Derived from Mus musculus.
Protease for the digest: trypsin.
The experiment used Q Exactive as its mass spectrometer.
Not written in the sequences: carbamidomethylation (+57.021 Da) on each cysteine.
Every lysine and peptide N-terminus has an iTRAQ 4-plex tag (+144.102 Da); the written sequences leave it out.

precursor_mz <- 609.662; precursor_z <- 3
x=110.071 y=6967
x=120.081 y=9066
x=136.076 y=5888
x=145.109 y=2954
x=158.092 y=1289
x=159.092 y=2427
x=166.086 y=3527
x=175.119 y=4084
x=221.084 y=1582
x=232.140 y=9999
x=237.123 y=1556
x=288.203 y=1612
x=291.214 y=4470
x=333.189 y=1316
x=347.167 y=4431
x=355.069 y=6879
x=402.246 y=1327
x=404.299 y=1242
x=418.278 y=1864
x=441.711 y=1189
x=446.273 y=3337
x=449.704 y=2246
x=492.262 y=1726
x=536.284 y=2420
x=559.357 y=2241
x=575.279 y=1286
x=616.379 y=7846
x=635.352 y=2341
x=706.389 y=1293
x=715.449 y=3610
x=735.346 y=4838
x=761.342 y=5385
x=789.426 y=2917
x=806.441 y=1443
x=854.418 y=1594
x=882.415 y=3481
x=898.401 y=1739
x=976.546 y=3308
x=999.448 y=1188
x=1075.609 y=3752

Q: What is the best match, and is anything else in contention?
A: STLLGVLTHGELDN(deam)GR
Estimated confidence: secure, 98%

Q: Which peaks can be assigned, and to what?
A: 175.119 is y1; 347.167 is y3; 575.279 is y5; 761.342 is y7; 898.401 is y8; 449.704 is y8^2; 999.448 is y9; 232.140 is b1; 333.189 is b2; 446.273 is b3; 559.357 is b4; 616.379 is b5; 715.449 is b6; 158.092 is y1-NH3; 418.278 is a3; 110.071 is Imm-H; 145.109 is whole tag

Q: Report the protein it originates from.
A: GTP-binding protein 1 (Gtpbp1, O08582), residues 174 to 189.

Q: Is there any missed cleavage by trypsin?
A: Zero missed sites.